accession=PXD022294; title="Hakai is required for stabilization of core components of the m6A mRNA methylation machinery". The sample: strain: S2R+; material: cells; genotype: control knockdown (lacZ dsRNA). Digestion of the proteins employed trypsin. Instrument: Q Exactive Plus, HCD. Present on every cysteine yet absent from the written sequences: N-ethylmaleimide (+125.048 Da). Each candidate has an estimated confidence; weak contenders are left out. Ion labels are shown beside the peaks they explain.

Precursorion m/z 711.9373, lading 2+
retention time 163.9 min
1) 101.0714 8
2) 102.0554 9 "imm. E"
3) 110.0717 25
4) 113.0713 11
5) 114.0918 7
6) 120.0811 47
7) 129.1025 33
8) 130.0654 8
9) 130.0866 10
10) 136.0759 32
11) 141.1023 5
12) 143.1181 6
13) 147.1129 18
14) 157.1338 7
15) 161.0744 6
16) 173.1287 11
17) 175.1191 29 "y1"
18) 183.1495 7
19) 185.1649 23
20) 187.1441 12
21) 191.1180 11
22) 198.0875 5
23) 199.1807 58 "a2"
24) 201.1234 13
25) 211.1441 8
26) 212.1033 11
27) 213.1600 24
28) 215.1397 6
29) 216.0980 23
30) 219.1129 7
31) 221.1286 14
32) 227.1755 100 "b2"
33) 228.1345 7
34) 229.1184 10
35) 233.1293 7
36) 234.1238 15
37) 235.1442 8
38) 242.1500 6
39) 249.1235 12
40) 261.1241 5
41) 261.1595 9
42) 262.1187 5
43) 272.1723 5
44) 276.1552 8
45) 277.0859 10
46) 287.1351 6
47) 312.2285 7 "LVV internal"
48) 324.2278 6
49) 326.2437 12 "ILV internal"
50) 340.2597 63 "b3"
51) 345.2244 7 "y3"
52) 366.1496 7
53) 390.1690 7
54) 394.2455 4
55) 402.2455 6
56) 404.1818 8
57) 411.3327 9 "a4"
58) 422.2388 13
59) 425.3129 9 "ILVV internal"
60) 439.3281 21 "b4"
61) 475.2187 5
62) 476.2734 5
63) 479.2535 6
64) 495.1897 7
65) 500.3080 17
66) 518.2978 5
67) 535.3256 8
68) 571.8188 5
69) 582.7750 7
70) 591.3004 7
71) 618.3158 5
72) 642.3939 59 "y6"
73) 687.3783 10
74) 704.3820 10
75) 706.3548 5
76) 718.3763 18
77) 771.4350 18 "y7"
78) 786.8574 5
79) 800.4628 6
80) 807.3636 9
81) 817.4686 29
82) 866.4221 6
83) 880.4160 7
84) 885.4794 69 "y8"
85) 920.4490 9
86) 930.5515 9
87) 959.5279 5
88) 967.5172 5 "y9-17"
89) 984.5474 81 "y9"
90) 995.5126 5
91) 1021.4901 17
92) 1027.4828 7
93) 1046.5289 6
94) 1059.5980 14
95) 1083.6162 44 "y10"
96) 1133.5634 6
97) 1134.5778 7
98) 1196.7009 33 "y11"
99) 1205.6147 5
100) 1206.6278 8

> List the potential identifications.
IILVVNEPSIAVR (near certain, 99%)
Likely co-fragmented peptide: AFM(ox)EILIDTVEK, charge 2, m/z 712.87; its peaks: y1 147.11, b2 219.11, y2 276.16, b3 366.15, y4 476.27, b4 495.19, y5 591.30, y6 704.38, y7 817.47, y8 930.55, y9 1059.60, y10 1206.63